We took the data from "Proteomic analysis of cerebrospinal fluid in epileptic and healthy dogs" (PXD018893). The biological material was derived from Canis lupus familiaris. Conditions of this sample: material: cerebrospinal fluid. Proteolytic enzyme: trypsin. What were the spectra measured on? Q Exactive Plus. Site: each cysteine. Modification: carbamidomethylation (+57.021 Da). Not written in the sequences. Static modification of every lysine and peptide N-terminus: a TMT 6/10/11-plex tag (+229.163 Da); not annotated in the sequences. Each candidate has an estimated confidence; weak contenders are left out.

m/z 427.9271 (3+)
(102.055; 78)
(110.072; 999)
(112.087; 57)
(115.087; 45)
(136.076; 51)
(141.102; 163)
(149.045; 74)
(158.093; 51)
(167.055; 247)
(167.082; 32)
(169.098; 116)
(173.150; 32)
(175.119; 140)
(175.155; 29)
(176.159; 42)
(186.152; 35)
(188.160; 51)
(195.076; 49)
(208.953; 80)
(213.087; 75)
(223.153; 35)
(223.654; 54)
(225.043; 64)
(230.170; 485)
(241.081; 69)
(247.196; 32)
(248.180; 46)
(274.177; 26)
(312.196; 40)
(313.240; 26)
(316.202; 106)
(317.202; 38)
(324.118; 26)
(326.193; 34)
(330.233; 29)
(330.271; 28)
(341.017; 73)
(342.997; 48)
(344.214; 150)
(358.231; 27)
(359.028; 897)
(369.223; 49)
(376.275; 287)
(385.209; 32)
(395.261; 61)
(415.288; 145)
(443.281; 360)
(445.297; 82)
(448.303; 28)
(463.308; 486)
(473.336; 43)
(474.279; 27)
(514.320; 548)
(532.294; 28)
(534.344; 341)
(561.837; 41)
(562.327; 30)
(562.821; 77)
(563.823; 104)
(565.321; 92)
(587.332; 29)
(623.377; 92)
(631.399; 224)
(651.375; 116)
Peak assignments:
110.07	immonium H
141.10	internal-PA-CO
169.10	internal-PA
223.15	y2-H2O++
230.17	cleaved tag
316.20	y4++
326.19	b4++
344.21	b1
376.28	y1
415.29	a2
443.28	b2
445.30	y2-H2O
463.31	y2
514.32	b3
534.34	y3
631.40	y4
651.38	b4
Sequence: NVAHPASK
Confidence: 0.99
Could also be: n/a
PTMs: only the fixed ones
Molecular formula: C51[13C]8H98N14[15N]2O15
Share of listed intensity explained: 58%
Cleavages seen: 7 of 7
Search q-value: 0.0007
Precursor neutral mass: 1280.759 Da
Specificity: one end was not made by the enzyme